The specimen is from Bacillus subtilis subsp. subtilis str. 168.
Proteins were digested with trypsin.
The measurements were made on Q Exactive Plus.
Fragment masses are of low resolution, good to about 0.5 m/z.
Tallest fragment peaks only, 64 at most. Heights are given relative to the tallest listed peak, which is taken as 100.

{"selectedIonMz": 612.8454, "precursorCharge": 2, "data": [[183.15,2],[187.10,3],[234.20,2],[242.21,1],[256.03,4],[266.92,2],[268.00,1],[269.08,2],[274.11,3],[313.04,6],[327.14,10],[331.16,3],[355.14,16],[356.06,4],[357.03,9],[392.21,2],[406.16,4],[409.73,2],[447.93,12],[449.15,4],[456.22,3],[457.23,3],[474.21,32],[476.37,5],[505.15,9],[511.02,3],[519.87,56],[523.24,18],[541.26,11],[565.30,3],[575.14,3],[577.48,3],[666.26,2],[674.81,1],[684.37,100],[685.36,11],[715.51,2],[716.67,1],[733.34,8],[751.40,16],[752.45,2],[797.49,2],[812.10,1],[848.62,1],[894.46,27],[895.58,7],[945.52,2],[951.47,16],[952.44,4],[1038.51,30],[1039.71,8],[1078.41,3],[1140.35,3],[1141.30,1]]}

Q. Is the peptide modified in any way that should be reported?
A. Modifications to report: none.

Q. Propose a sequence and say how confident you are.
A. SVSGPIPLPTEK
Estimated confidence: high, 99%

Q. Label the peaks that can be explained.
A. b2 (187.10), b3-H2O (256.03), b3 (274.11), b4-H2O (313.04), b4 (331.16), y8^2 (447.93), y4-H2O (456.22), y4-NH3 (457.23), y4 (474.21), y9^2 (476.37), y10^2 (519.87), b6-H2O (523.24), b6 (541.26), y6-H2O (666.26), y6 (684.37), y6 13C (685.36), b8-H2O (733.34), b8 (751.40), b8 13C (752.45), y7 (797.49), y8 (894.46), y8 13C (895.58), y9 (951.47), y9 13C (952.44), y10 (1038.51), y10 13C (1039.71), b11 (1078.41)

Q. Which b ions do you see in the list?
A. b2, b3, b4, b6, b8 and b11.

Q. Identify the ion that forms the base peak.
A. At m/z 684.37 the ion is y6, which denotes the last 6 residues (PLPTEK), charge 1+.